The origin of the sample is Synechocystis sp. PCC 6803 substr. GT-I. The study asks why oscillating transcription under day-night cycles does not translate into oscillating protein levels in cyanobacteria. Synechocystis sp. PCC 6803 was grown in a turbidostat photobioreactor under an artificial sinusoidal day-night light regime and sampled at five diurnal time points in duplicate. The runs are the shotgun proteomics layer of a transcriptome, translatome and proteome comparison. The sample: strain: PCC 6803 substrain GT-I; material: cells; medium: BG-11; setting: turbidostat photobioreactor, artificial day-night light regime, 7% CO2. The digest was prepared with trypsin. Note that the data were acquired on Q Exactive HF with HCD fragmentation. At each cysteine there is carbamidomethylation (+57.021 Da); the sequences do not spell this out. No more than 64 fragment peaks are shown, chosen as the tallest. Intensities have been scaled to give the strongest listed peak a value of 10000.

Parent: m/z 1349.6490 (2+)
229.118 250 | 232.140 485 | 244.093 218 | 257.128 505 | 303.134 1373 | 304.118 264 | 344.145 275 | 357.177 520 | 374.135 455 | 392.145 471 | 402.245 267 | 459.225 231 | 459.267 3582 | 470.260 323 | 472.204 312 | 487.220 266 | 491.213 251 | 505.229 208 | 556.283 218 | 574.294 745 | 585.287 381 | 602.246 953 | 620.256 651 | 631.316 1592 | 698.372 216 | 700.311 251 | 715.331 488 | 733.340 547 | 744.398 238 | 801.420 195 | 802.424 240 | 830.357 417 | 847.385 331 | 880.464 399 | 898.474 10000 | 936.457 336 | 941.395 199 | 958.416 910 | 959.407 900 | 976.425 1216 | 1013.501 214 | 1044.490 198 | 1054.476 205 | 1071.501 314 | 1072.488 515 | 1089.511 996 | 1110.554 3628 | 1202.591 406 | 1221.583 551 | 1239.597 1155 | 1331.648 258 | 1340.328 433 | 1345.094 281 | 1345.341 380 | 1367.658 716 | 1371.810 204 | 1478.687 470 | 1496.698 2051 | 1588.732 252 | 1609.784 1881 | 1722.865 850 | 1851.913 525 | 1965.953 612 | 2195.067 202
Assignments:
y2 +GR 232.140
y4 +GL 402.245
y5 +G 459.267
y6 +N(+0.98) 574.294
y7 +G 631.316
y8 +L 744.398
y9 +G 801.420
y10 +P 898.474
y11 +D 1013.501
y12 +P 1110.554
y13 +E 1239.597
y14 +Q 1367.658
y15 +E 1496.698
y16 +I 1609.784
y17 +I 1722.865
y18 +E 1851.913
y19 +N 1965.953
b3 +EFD 392.145
b4 +L 505.229
b5 +D 620.256
b6 +L 733.340
b7 +N 847.385
b8 +E 976.425
b9 +I 1089.511
b10 +I 1202.591
b11 +E 1331.648
b13 +QE 1588.732
y13-H2O 1221.583
y15-H2O 1478.687
b3-H2O 374.135
b4-H2O 487.220
b5-H2O 602.246
b6-H2O 715.331
b7-NH3 830.357
b8-H2O 958.416
b8-NH3 959.407
b9-H2O 1071.501
b9-NH3 1072.488
int DL 229.118
int NE 244.093
int DLD 344.145
int LNE 357.177
int LNEI 470.260
int DLNE 472.204
int FDLD 491.213
Peptide: EFDLDLNEIIEQEPDPGLGN(+0.98)GGLGR (secure)
Modified residues: deamidation on N20; Molecular formula: C116H180N30O44; Calculated monoisotopic mass: 2697.2770 Da; Bond coverage: 20 of 24; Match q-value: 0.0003; Observed mass: 2697.283 Da; Order not fixed by the main ion series: E1-D3, G22-L23, G24-R25